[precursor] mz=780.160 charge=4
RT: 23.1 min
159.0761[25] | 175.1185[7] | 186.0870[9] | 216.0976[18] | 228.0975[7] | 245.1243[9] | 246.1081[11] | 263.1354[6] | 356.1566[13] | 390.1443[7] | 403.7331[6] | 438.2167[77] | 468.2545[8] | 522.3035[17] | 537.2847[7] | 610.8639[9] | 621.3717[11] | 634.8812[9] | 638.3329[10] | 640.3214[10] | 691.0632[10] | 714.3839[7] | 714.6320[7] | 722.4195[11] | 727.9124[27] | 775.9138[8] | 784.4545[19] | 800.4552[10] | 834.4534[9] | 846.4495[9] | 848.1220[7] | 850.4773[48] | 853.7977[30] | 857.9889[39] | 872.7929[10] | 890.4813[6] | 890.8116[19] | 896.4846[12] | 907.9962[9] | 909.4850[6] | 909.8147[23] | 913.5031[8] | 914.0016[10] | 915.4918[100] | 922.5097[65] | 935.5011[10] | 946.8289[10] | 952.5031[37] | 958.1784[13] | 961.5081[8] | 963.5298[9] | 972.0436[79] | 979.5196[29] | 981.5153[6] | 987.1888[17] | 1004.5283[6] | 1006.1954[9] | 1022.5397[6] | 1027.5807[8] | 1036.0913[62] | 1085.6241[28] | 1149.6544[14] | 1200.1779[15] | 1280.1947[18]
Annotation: 159.0761 [b2+] | 186.0870 [internal QG] | 216.0976 [internal SQ] | 228.0975 [b3-H2O+] | 246.1081 [b3+] | 356.1566 [b4-H2O+] | 390.1443 [internal QC(+57.02)T] | 634.8812 [y10++] | 691.0632 [y17+++] | 727.9124 [y12++] | 784.4545 [y13++] | 800.4552 [y20+++] | 853.7977 [y21+++] | 857.9889 [y14++] | 896.4846 [y22+++] | 913.5031 [y15-H2O++] | 914.0016 [y15-NH3++] | 915.4918 [y23+++] | 922.5097 [y15++] | 958.1784 [y24+++] | 963.5298 [y16-NH3++] | 972.0436 [y16++] | 987.1888 [y25+++] | 1006.1954 [y26+++] | 1027.5807 [y17-NH3++] | 1036.0913 [y17++] | 1085.6241 [y18++] | 1149.6544 [y19++] | 1200.1779 [y20++] | 1280.1947 [y21++]
Call: TGSQGQC(+57.02)TQVKVEFLGEQNRQIIRNVK (firm)
Formula: C131H221N43O43S
Calculated mass: 3116.6149 Da
Cleavages seen: 16 of 26
From protein: Small ribosomal subunit protein eS28 (RpS28b, Q9W334)
Protein's organism: Drosophila melanogaster
Measured neutral mass: 3116.611 Da
Residues the ladder does not order: G16-E17, Q18-K27

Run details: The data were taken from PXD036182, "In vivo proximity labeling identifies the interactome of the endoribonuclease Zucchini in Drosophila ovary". Organism: Drosophila melanogaster. Sample details: material: ovary; genotype: transgenic Zucchini-TurboID; treatment: bait: Zucchini-TurboID; extract: streptavidin-enriched biotinylated peptides. The proteins had been digested by trypsin. Instrument: Orbitrap Eclipse (fragmentation by HCD).